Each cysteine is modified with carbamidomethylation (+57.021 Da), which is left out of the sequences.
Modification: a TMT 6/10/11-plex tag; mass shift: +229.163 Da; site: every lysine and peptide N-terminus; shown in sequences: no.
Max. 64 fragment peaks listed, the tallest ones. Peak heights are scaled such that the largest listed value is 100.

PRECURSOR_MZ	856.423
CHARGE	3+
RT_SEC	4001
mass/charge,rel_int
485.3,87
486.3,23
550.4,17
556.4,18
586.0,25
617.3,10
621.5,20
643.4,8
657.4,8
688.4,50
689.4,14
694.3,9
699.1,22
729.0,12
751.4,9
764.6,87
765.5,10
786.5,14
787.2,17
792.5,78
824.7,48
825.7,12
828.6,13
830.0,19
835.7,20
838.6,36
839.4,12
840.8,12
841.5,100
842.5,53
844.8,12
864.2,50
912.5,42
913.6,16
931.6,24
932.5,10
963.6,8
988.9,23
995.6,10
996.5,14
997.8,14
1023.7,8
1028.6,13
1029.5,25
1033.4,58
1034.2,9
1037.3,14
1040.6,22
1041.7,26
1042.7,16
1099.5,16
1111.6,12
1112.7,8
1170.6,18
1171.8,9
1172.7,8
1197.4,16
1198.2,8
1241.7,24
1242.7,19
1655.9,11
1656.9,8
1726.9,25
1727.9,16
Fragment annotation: 485.3 is y5; 556.4 is y6 +A; 643.4 is y7 +S; 841.5 is y9 +PT; 912.5 is y10 +A; 1040.6 is y11 +Q; 1111.6 is y12 +A; 617.3 is b3 +EEE; 688.4 is b4 +A; 1028.6 is b8; 1099.5 is b9 +A; 550.4 is b9 2+; 1170.6 is b10 +A; 586.0 is b10 2+; 1241.7 is b11 +A; 729.0 is b13 2+ +SQ; 764.6 is b14 2+ +A; 1655.9 is b15 +Q; 828.6 is b15 2+; 1726.9 is b16 +A; 864.2 is b16 2+; 1197.4 is b24 2+; 931.6 is y21-H2O 2+; 997.8 is b19-H2O 2+; 1033.4 is b20-H2O 2+; 486.3 is y5 iso1; 689.4 is b4 iso1; 913.6 is y10 iso1; 1112.7 is y12 iso1; 1171.8 is b10 iso1; 1242.7 is b11 iso1; 1656.9 is b15 iso1; 1727.9 is b16 iso1
Best hit: EEEAPGGEAAASQAQAPTSAPGGVR
ID confidence: 0.99
Molecular formula: C103[13C]4H172N31[15N]O41
Calculated monoisotopic mass: 2566.2462 Da
Share of listed intensity explained: 60%
Cleavages seen: 14 of 24
Organism: Mus musculus
Order not fixed by the main ion series: E1-E3, P5-E8, S12-Q13, P17-T18, P21-V24

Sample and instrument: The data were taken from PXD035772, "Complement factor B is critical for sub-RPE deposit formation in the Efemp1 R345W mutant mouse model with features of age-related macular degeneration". This sample is of Mus musculus origin. Proteins were subjected to digestion with trypsin. Instrument: Orbitrap Fusion Lumos; fragmentation: CID. Fragment masses are of low resolution, good to about 0.5 m/z.